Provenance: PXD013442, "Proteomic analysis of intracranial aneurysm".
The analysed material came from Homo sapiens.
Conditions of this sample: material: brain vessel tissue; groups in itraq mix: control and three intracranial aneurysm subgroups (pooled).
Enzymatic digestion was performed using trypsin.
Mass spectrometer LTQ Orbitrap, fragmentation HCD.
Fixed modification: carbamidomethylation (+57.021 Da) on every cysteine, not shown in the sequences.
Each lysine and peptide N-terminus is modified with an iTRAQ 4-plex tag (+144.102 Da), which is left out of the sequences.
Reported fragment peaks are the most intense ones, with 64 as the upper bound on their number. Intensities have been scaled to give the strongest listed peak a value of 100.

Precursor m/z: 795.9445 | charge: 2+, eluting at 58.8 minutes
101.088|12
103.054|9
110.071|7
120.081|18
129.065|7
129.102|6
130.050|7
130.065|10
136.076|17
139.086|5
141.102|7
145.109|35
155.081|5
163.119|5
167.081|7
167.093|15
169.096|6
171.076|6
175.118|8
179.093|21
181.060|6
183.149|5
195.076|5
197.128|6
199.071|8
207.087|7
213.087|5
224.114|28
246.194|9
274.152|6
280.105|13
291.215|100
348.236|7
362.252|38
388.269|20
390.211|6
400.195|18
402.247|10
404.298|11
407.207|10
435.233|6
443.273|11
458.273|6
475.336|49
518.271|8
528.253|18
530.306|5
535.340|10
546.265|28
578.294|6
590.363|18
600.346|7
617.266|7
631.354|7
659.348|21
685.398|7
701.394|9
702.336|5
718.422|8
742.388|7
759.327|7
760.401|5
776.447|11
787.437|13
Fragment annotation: 291.22: y1 | 362.25: y2 | 475.34: y3 | 590.36: y4 | 718.42: y5 | 274.15: b1 | 546.27: b4 | 659.35: b5 | 760.40: b6 | 701.39: y5-NH3 | 400.20: b3-H2O | 528.25: b4-H2O | 742.39: b6-H2O | 390.21: a3 | 518.27: a4 | 631.35: a5 | 787.44: precursor-NH3^2 | 145.11: cleaved tag
Plausible peptides: {"EGSQLTLQDLAK": "very high, 99%"}
Modifications: only the fixed ones | Calculated mass: 1589.8868 Da | Precursor mass error: -7.8 ppm | Bond coverage: 9 of 11 | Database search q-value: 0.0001 | Source protein: Glutathione hydrolase 5 proenzyme (GGT5, P36269) | Species: Homo sapiens | Residues the ladder does not order: G2-Q4